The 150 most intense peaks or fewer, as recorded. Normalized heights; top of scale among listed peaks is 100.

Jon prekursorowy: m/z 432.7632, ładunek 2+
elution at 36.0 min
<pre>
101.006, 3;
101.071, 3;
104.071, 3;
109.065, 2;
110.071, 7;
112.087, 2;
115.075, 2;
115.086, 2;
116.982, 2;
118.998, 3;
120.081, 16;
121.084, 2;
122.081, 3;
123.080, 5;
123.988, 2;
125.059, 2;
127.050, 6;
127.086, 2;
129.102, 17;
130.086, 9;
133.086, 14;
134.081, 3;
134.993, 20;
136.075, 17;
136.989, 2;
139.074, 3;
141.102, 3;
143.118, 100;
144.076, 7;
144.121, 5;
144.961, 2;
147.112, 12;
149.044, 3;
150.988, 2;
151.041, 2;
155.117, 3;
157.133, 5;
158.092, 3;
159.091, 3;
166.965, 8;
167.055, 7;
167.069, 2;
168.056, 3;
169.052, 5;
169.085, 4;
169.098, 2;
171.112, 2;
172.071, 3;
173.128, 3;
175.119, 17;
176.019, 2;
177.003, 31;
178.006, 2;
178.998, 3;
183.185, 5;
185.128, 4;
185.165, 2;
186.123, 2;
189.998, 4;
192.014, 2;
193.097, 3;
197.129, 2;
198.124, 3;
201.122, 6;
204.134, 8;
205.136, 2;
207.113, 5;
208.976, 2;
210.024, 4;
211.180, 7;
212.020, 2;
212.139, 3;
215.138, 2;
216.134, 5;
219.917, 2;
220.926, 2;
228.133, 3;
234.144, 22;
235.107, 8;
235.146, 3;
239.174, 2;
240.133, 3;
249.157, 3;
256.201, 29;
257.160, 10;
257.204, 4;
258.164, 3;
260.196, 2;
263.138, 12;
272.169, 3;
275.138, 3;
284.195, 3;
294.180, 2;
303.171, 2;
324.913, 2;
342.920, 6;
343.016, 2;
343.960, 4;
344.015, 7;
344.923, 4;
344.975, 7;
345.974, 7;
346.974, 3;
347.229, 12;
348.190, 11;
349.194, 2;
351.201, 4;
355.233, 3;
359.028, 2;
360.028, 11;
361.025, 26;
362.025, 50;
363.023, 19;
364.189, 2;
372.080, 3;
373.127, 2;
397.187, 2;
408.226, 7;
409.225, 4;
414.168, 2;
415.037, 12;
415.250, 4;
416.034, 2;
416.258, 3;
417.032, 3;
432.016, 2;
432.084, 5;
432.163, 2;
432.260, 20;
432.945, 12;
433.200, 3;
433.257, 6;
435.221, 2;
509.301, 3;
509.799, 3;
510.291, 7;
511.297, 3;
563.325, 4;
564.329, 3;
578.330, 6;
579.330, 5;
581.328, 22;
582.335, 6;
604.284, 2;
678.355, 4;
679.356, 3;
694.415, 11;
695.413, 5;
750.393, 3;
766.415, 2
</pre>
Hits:
#1 [Carbamidomethyl]-LLAYLSK, probability 90%
Modified residues: carbamidomethylation on the N-terminus
Molecular formula: C41H69N9O11
Precursor error: +0.2 ppm
Backbone bonds with an ion: 6 of 6
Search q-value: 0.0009
Species: Arabidopsis thaliana
Observed mass: 863.512 Da
Interpreted peaks:
y1-H2O 129.102
y1-NH3 130.086
imm(Y) 136.075
a1 143.118
a1 isotope 144.121
y1 147.112
b1 171.112
y2-H2O 216.134
y2 234.144
y2 isotope 235.146
a2 256.201
a2 isotope 257.204
b2 284.195
y3 347.229
int(LAY) 348.190
int(LAY) isotope 349.194
b3 355.233
int(YLS) 364.189
int(AYLS) 435.221
y4 510.291
y4 isotope 511.297
y5 581.328
y5 isotope 582.335
y6 694.415
y6 isotope 695.413

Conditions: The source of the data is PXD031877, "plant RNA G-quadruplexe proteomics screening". Source species: Arabidopsis thaliana. Sample details: material: 7-day-old seedling lysate. Proteins were subjected to digestion with trypsin. Measurements were performed with Q Exactive HF-X as the instrument.